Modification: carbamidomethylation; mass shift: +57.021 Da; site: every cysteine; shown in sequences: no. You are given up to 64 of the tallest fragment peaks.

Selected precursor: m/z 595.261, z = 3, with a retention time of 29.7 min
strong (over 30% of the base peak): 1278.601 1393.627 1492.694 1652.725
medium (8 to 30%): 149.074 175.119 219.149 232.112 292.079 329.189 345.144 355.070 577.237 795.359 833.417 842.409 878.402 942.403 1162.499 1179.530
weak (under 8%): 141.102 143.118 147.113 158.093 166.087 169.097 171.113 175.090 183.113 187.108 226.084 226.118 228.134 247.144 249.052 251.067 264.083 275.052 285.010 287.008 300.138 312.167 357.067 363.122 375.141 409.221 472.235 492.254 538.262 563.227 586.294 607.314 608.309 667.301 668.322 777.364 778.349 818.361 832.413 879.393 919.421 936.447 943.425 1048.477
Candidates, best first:
#1 MCVDVNECQRYPGR	secure
Modified residues: only the fixed ones
Molecular formula: C71H114N24O24S3
Matched intensity: 57%
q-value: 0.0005
Source protein: Fibulin-1 (FBLN1, P23142)
Position in protein: 396-409
Organism: Homo sapiens
Neutral mass: 1782.761 Da
Order taken from the database: N6-E7, C8-R10, P12-G13
Explained peaks: y1-NH3 at 158.093, y1 at 175.119, a2 at 264.083, b2 at 292.079, y3-NH3 at 312.167, y3 at 329.189, y4 at 492.254, y13-NH3^2+ at 818.361, y7-NH3 at 919.421, y7 at 936.447, y9-NH3 at 1162.499, y9 at 1179.530, y10 at 1278.601, y11 at 1393.627, y12 at 1492.694, y13 at 1652.725

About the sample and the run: This sample is of Homo sapiens origin. Conditions of this sample: material: laser-microdissected glomeruli (FFPE kidney biopsy); clinical group: C3 glomerulonephritis. The protease used was trypsin.